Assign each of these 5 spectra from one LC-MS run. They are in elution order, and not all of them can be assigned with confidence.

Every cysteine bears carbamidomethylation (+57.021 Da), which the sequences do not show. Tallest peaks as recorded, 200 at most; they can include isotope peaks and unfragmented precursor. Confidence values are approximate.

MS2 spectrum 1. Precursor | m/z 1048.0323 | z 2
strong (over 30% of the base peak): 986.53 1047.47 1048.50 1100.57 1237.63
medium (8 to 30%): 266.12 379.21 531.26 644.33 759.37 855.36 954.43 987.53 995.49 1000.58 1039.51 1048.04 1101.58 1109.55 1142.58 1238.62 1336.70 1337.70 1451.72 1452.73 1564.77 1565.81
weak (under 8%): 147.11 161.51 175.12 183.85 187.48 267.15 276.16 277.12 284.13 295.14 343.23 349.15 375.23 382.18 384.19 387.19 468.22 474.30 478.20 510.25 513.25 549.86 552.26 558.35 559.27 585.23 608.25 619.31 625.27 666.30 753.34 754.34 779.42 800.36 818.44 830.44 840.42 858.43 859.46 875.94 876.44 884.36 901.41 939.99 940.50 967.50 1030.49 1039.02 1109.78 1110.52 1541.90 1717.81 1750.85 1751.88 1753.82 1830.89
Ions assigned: 175.12 (y1 +R) | 375.23 (y3 +VT) | 474.30 (y4 +V) | 818.44 (y7 +TNE) | 986.53 (y9 +PA) | 1100.57 (y10 +N) | 1237.63 (y11 +H) | 619.31 (y11 2+) | 1336.70 (y12 +V) | 1451.72 (y13 +D) | 1750.85 (y15 +WI) | 875.94 (y15 2+) | 939.99 (y16 2+ +K) | 531.26 (b4) | 644.33 (b5 +I) | 759.37 (b6 +D) | 858.43 (b7 +V) | 995.49 (b8 +H) | 1109.55 (b9 +N) | 513.25 (b4-H2O) | 840.42 (b7-H2O) | 830.44 (a7) | 967.50 (a8) | 1039.02 (precursor-H2O 2+) | 1039.51 (precursor-NH3 2+) | 1048.04 (precursor 2+) | 384.19 (int(NPAT)) | 876.44 (y15 2+ M+1) | 987.53 (y9 M+1) | 1101.58 (y10 M+1) | 1238.62 (y11 M+1) | 1337.70 (y12 M+1) | 1452.73 (y13 M+1)
Candidates, best first:
1) TDKWIDVHNPATNEVVTR	high, 99%
Error: +0.3 ppm
Measured neutral mass: 2094.050 Da

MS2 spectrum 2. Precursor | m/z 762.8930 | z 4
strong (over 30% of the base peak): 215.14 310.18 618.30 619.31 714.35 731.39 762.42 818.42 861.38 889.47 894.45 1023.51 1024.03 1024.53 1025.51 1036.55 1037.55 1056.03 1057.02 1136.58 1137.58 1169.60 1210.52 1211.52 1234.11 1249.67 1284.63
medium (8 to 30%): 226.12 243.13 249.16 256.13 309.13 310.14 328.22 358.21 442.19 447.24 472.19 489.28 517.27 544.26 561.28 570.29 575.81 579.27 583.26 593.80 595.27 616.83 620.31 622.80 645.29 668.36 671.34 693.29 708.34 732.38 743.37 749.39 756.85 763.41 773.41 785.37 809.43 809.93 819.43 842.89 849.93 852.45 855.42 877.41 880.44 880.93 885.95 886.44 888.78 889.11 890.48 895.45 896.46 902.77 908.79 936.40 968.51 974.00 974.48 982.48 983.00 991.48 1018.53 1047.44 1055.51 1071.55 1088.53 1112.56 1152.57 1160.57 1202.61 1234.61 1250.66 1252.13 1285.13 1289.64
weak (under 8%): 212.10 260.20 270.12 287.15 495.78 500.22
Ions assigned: 310.18 (y2 +YK) | 447.24 (y3 +H) | 561.28 (y4 +N) | 618.30 (y5 +G) | 731.39 (y6 +I) | 894.45 (y7 +Y) | 1023.51 (y8 +E) | 1136.58 (y9 +L) | 1249.67 (y10 +L) | 1055.51 (y17 2+) | 888.78 (y22 3+) | 215.14 (b2 +TI) | 328.22 (b3 +L) | 544.26 (y4-NH3) | 714.35 (y6-NH3) | 877.41 (y7-NH3) | 616.83 (y10-NH3 2+) | 1160.57 (y19-NH3 2+) | 1169.60 (b11-H2O) | 256.13 (int(GPT)) | 442.19 (int(PTEN)) | 500.22 (int(NRND)) | 889.11 (y22 3+ M+1) | 895.45 (y7 M+1) | 896.46 (y7 M+2)
Candidates, best first:
1) TILGPTENIM[Oxidation]TINRNDLLEYIGNHYK	high, 99%
Error: +1.4 ppm
Measured neutral mass: 3047.543 Da

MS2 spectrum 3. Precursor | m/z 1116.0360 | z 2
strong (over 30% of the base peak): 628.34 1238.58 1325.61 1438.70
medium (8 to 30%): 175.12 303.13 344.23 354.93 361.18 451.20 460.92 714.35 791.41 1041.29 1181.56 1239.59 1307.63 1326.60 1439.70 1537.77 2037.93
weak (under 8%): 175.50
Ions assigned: 175.12 (y1 +R) | 361.18 (y3 +AD) | 628.34 (y6 +PGI) | 791.41 (y7 +Y) | 1181.56 (y11) | 1238.58 (y12 +G) | 1325.61 (y13 +S) | 1438.70 (y14 +L) | 1537.77 (y15 +V) | 303.13 (int(SNT)) | 1239.59 (y12 M+1) | 1439.70 (y14 M+1)
Candidates, best first:
1) DLYSNTVLSGGTTMYPGIADR	fairly high, 90%
Error: -0.1 ppm
Measured neutral mass: 2230.057 Da

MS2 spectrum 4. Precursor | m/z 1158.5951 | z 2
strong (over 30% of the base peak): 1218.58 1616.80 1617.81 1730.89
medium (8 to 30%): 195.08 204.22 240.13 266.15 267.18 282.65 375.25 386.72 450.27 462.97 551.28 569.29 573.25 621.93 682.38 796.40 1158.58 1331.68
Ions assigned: 450.27 (y4) | 796.40 (y7 +SCV) | 1218.58 (y11) | 1331.68 (y12 +L) | 1616.80 (y15 +GID) | 569.29 (b6-H2O) | 682.38 (b7-H2O) | 1617.81 (y15 M+1)
Candidates, best first:
1) ETVGTVIGIDLGTTYSCVGVFK	low, 60%
Measured neutral mass: 2315.176 Da

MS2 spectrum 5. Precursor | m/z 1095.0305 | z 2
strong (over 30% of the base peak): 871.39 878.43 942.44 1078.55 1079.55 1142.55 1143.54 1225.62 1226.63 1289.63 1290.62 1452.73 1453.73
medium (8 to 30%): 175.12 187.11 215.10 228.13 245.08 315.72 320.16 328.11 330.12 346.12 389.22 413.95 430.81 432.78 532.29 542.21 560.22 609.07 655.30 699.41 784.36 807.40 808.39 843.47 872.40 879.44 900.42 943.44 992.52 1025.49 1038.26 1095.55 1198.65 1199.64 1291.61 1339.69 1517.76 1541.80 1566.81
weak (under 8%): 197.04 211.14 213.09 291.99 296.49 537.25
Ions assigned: 175.12 (y1 +R) | 784.36 (y6) | 871.39 (y7 +S) | 942.44 (y8 +A) | 1142.55 (y10 +SL) | 1289.63 (y11 +F) | 215.10 (b2 +DV) | 330.12 (b3 +D) | 560.22 (b5 +ET) | 900.42 (b8 +LNI) | 807.40 (y7-CH4SO) | 878.43 (y8-CH4SO) | 1078.55 (y10-CH4SO) | 1225.62 (y11-CH4SO) | 542.21 (b5-H2O) | 655.30 (b6-H2O) | 187.11 (a2) | 328.11 (int(DET-H2O)) | 346.12 (int(DET)) | 808.39 (y7-CH4SO M+1) | 872.40 (y7 M+1) | 879.44 (y8-CH4SO M+1) | 943.44 (y8 M+1) | 1079.55 (y10-CH4SO M+1) | 1226.63 (y11-CH4SO M+1)
Candidates, best first:
1) DVDETLNIFSLASGLM[Oxidation]YER	high, 99%
Error: +4.9 ppm
Measured neutral mass: 2188.046 Da

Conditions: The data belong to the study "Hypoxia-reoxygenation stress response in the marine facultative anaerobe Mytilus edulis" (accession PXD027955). The sample was obtained from Mytilus edulis. Conditions of this sample: material: digestive gland mitochondria; extract: phosphoprotein enrichment; treatment: hypoxia-reoxygenation (10 min anoxia, 15 min reoxygenation). The proteins had been digested by trypsin. The experiment used Q Exactive as its mass spectrometer.